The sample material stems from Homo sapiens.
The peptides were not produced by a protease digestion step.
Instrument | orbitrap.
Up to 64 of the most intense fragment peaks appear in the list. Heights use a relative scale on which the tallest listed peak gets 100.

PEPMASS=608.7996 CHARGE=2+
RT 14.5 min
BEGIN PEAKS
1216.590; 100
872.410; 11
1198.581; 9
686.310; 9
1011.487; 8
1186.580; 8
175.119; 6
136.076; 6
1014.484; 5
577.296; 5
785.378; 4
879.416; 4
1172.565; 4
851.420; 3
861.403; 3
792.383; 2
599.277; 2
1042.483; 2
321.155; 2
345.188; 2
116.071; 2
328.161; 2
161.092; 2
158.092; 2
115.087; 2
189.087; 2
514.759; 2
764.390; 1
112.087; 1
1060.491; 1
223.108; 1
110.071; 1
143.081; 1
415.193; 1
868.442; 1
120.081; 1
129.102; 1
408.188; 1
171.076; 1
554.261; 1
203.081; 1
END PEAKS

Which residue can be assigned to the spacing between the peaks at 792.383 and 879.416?
The interval measures 87.033 and matches serine (S), residue mass 87.032.

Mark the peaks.
m/z 175.119: y(1) +R
m/z 599.277: y(5)
m/z 686.310: y(6) +S
m/z 785.378: y(7) +V
m/z 872.410: y(8) +S
m/z 514.759: y(9)++ +R
m/z 189.087: b(2) +ST
m/z 345.188: b(3) +R
m/z 792.383: b(8)
m/z 879.416: b(9) +S
m/z 1042.483: b(10) +Y
m/z 158.092: y(1)-NH3
m/z 321.155: y(2)-NH3
m/z 408.188: y(3)-NH3
m/z 1011.487: y(9)-NH3
m/z 171.076: b(2)-H2O
m/z 328.161: b(3)-NH3
m/z 415.193: b(4)-NH3
m/z 861.403: b(9)-H2O
m/z 161.092: a(2)
m/z 764.390: a(8)
m/z 851.420: a(9)
m/z 1014.484: a(10)
m/z 1216.590: parent
m/z 112.087: immonium R-NH3
m/z 136.076: immonium Y

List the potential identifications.
STRSVSSSSYR
Chance of being right: 99%

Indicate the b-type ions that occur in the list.
b2, b3, b8, b9 and b10.